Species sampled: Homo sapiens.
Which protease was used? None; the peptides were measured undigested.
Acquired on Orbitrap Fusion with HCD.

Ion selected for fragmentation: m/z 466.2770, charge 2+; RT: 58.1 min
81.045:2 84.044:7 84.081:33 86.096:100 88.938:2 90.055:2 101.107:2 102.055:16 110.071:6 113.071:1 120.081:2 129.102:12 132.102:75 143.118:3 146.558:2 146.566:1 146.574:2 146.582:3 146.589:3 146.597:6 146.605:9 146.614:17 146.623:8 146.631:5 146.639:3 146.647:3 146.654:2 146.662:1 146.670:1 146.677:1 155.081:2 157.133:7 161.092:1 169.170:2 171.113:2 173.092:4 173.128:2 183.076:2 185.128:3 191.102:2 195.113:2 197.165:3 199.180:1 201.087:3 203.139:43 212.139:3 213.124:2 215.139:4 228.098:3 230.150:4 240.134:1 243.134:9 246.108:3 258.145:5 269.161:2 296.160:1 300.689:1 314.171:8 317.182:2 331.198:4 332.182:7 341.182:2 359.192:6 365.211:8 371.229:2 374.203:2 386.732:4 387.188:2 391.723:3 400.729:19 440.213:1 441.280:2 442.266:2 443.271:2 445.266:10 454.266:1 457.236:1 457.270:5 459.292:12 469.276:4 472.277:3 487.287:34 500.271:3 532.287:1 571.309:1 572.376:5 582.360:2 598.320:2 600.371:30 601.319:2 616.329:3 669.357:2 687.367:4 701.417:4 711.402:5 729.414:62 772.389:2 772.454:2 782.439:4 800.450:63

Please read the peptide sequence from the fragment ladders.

The precursor ion at m/z 466.2770 carries charge 2+, so its neutral mass is 930.539 Da.

y ions: C-terminus first, starting mass water plus a proton (19.018):
y1 132.102: +113.084 = L/I
y2 203.139: +71.037 = A
y3 332.182: +129.043 = E
y4 445.266: +113.084 = L/I
Subtracting the last y ion from MH+: 486.28 = unidentified residues

b ions read from the N-terminal end; the starting point is a proton (1.007):
b2 230.150: +229.143 = a gap (could be K + T, in either order)
b3 317.182: +87.032 = S
b4 374.203: +57.021 = G
b5 487.287: +113.084 = L/I
b6 600.371: +113.084 = L/I
b7 729.414: +129.043 = E
b8 800.450: +71.036 = A
From the end of the b ladder to the whole peptide (MH+, less water): 113.09 = L/I

Putting the steps together: [229.143]SGLLEAL. This is not a full sequence. Read L as L or I.

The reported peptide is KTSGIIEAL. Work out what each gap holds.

KT accounts for the 229.143 gap (calc. 229.143).
Peptide mass: 930.539 Da (calculated).

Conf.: 99%
Fragment assignments: 84.044 immonium E-H2O | 84.081 immonium K-NH3 | 86.096 immonium L/I | 101.107 a1 | 102.055 immonium E | 132.102 y1 | 143.118 GI-CO internal | 171.113 GI internal | 173.092 EA-CO internal | 183.076 EA-H2O internal | 185.128 y2-H2O | 201.087 EA internal | 203.139 y2 | 212.139 b2-H2O | 213.124 b2-NH3 | 215.139 IE-CO internal | 228.098 TSG-H2O internal | 230.150 b2 | 240.134 SGI-H2O internal | 243.134 IE internal | 246.108 TSG internal | 258.145 SGI internal | 300.689 b6++ | 314.171 y3-H2O | 317.182 b3 | 332.182 y3 | 359.192 TSGI internal | 365.211 b7++ | 371.229 SGII internal | 374.203 b4 | 391.723 b8-H2O++ | 400.729 b8++ | 445.266 y4 | 457.270 precursor-H2O++ | 459.292 a5 | 469.276 b5-H2O | 487.287 b5 | 572.376 a6 | 582.360 b6-H2O | 600.371 b6 | 701.417 a7 | 711.402 b7-H2O | 729.414 b7 | 772.454 a8 | 782.439 b8-H2O | 800.450 b8